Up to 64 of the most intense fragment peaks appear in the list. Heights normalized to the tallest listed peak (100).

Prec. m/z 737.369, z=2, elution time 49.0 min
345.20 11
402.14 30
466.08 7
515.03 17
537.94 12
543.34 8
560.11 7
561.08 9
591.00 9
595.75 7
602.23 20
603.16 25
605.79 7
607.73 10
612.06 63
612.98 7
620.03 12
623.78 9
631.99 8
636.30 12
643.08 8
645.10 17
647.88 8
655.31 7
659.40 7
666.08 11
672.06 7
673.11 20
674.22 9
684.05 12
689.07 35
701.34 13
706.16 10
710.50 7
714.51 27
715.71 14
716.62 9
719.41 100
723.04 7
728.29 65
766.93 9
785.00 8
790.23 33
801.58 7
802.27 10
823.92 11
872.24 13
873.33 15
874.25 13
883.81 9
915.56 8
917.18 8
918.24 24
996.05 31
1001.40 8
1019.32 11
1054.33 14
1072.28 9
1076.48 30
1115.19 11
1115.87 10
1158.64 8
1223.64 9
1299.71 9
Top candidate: SYFGTQTSSIGGIR (0.99)
Modifications: none
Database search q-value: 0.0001
Precursor neutral mass: 1472.723 Da
Fragment matches:
345.20  y3 or y7^2
402.14  y4
515.03  y5
537.94  b5-H2O
602.23  y6
612.06  y12^2
666.08  b6-H2O
672.06  y7-NH3
684.05  b6
689.07  y7
728.29  p-H2O^2
785.00  b7
790.23  y8
872.24  b8
918.24  y9
1001.40  y10-H2O
1019.32  y10
1054.33  b10-H2O
1072.28  b10
1076.48  y11
1223.64  y12

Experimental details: Proteolytic enzyme: trypsin. Instrument used: Orbitrap Fusion Lumos. Fragmentation used: CID. The fragment scans are low resolution (about ±0.5 m/z).